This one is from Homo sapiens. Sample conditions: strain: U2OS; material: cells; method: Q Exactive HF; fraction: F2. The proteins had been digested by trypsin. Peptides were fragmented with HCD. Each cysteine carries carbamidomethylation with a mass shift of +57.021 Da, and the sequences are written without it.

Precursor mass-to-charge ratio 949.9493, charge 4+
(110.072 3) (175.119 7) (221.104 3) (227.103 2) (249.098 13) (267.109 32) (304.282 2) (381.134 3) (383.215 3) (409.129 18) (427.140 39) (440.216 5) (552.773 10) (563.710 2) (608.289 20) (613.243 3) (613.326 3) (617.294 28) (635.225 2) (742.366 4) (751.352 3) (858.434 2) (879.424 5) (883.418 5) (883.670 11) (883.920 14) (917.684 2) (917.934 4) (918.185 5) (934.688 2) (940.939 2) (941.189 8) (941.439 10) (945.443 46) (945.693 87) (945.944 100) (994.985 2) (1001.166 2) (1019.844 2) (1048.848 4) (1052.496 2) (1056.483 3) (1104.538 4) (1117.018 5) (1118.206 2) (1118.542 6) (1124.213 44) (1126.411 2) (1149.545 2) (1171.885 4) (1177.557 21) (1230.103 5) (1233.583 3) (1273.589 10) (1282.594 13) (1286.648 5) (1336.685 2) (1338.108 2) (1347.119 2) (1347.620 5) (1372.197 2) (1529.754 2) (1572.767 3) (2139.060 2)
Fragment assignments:
- imm. H, 110.072
- y1+, 175.119
- int(PE), 227.103
- b2-H2O+, 249.098
- b2+, 267.109
- y3+, 383.215
- b3-H2O+, 409.129
- b3+, 427.140
- y7++, 440.216
- y9++, 552.773
- b10++, 563.710
- y10-H2O++, 608.289
- b11++, 613.243
- y5+, 613.326
- y10++, 617.294
- b5-H2O+, 635.225
- y6+, 742.366
- y7+, 879.424
- y30++++, 883.418
- y30++++ 13C, 883.670
- y30++++ 13C2, 883.920
- y31++++, 917.684
- y31++++ 13C, 917.934
- y31++++ 13C2, 918.185
- parent-H2O++++, 945.443
- parent-NH3++++, 945.693
- parent-NH3++++ 13C, 945.944
- y16++, 994.985
- y26+++, 1019.844
- y27+++, 1048.848
- y17++, 1052.496
- y9+, 1104.538
- y18++, 1117.018
- y29+++, 1124.213
- b10+, 1126.411
- y30+++, 1177.557
- y20++, 1230.103
- y10+, 1233.583
- b22-H2O++, 1273.589
- b22++, 1282.594
- y21++, 1286.648
- b23-H2O++, 1338.108
- b23++, 1347.119
- b23++ 13C, 1347.620
- y27++, 1572.767
ID: EHCPESGEEAVILLEDLERELDEPQHEMVAHR
How sure: very high
Modifications: only the fixed ones | Formula: C159H250N46O58S2 | Precursor error: +5.6 ppm | Intensity explained: 91% | Organism: Homo sapiens | Stretches of unproven order: P4-E5, G7-A10, L17-D22, P24-Q25, M28-V29, A30-H31